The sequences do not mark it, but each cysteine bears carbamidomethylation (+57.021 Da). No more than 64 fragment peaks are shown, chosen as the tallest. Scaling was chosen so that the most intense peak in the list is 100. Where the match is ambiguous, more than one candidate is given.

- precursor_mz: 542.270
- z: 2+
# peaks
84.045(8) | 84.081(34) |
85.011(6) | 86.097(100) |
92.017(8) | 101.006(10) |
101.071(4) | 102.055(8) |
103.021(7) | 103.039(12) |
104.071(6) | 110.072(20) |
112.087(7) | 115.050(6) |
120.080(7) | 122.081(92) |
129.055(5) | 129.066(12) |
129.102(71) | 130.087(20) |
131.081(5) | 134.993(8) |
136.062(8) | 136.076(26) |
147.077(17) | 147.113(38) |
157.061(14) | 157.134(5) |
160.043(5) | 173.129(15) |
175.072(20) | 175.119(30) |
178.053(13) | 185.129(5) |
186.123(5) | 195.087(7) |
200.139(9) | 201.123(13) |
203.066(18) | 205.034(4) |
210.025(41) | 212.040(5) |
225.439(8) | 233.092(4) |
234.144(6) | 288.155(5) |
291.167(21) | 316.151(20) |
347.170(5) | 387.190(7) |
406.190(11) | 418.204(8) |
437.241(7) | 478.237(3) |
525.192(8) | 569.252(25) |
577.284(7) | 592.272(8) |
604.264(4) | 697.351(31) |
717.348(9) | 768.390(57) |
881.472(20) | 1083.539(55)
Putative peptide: SDIAKYDGSK
ID confidence: 99%
Lower-ranked matches: none in contention
PTMs: none; Monoisotopic mass: 1082.5244 Da; Protein match: Isoleucine--tRNA ligase, cytoplasmic (ILS1, P09436); Protein positions: 1040-1049
Peak labels: 86.097: immonium L/I, 129.102: y1-H2O+, 768.390: y7+, 1083.539: p+, 147.113: y1+, 84.081: immonium K-NH3, 697.351: y6+, 136.076: immonium Y, 569.252: y5+, 291.167: y3+, 130.087: y1-NH3+, 175.072: a2+, 881.472: y8+, 316.151: b3+, 203.066: b2+, 406.190: y4+, 387.190: b4+, 234.144: y2+, 288.155: a3+

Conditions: Species in the dataset: Chlamydomonas reinhardtii and Saccharomyces cerevisiae. Experimental condition: material: cell lysate; medium: full medium with 2% glucose; extract: GFP-Trap co-immunoprecipitation, on-bead tryptic digest. Proteolysis was carried out with trypsin. The spectra were recorded on Q Exactive HF. The peak lists were processed by MaxQuant, which moves fragments of known charge to their 1+ m/z.